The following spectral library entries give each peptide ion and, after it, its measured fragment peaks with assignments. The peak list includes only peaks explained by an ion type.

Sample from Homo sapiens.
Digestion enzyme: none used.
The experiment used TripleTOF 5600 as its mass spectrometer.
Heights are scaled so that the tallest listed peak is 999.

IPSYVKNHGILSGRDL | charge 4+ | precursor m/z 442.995
460.253 (40) y4
547.284 (286) y5
660.373 (249) y6
773.452 (54) y7
830.470 (99) y8
967.528 (59) y9
996.525 (54) b9
1081.572 (125) y10
1209.666 (46) y11
1308.726 (39) y12
1471.809 (56) y13
1558.839 (182) y14
1638.840 (38) y15-NH3
1655.886 (652) y15
1768.971 (999) parent
Estimated confidence: confident